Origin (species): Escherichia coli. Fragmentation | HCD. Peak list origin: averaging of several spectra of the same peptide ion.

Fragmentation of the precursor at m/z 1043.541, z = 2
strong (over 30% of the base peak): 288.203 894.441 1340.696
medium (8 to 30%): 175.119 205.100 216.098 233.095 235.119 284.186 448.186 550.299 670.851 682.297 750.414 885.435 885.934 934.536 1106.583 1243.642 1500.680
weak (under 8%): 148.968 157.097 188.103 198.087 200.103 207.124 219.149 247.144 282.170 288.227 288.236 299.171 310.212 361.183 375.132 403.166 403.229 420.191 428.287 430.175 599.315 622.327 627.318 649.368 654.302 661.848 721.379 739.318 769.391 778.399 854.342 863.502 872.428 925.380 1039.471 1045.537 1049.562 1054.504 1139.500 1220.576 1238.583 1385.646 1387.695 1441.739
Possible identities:
  VAKTMNTPHGDAITVFDLR | high, 99%
PTMs: none | Chemical formula: C91H148N26O28S | Monoisotopic mass: 2085.0677 Da | Explained intensity: 78% | Bond coverage: 15 of 18 | Source protein: S-ribosylhomocysteine lyase (luxS, P45578) | Location: 21-39 | Species: Escherichia coli | Order not fixed by the main ion series: V1-K3, T4-M5
Peak assignments: y16 2+ at 894.441; y2 at 288.203; y12 at 1340.696; y10 at 1106.583; y12 2+ at 670.851; internal TMNT at 448.186; internal TM at 233.095; y16-NH3 2+ at 885.934; internal NT at 216.098; y6 at 750.414; y1 at 175.119; y11 at 1243.642; y8 at 934.536; internal TM-CO at 205.100; internal PH at 235.119; y4 at 550.299; y16-H2O 2+ at 885.435; y11 2+ at 622.327; y14 2+ at 778.399; y9 at 1049.562; y12-H2O 2+ at 661.848; internal NT-CO at 188.103; y7 at 863.502; y3 at 403.229; internal VF-CO at 219.149; internal VF at 247.144; y5 at 649.368; y13 2+ at 721.379; internal PH-CO at 207.124; internal NT-H2O at 198.087; y13 at 1441.739; y14-H2O 2+ at 769.391